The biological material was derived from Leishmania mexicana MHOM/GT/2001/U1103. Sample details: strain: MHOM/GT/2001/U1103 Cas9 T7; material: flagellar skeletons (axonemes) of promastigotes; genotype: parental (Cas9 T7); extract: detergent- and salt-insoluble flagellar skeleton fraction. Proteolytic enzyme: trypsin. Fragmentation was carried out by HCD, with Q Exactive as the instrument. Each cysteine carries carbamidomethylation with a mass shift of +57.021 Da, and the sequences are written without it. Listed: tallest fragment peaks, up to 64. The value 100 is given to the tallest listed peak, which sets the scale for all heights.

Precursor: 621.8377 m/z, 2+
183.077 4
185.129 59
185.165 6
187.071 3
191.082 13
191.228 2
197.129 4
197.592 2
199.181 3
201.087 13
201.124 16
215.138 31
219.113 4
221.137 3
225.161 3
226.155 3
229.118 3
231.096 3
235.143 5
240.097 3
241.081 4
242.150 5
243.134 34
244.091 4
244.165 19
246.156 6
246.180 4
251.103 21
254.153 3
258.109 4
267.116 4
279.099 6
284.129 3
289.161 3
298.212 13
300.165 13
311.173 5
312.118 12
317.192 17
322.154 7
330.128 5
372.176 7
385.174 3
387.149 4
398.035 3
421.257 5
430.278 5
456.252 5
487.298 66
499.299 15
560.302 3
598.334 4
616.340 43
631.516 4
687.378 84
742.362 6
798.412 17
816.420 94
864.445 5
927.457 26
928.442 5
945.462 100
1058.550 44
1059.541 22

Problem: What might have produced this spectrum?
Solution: ALLEEAEGIAAR (firm, 99%)

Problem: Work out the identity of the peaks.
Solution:
246.16 y_2+
317.19 y_3+
430.28 y_4+
487.30 y_5+
616.34 y_6+
687.38 y_7+
816.42 y_8+
945.46 y_9+
1058.55 y_10+
185.13 b_2+
298.21 b_3+
300.17 y_3-NH3+
598.33 y_6-H2O+
798.41 y_8-H2O+
927.46 y_9-H2O+
928.44 y_9-NH3+
183.08 internal-EA-H2O
187.07 internal-EG
201.09 internal-EA
215.14 internal-LE-CO
240.10 internal-AEG-H2O
242.15 internal-GIA
243.13 internal-LE
258.11 internal-AEG
312.12 internal-EEA-H2O
330.13 internal-EEA
372.18 internal-LEE
387.15 internal-EAEG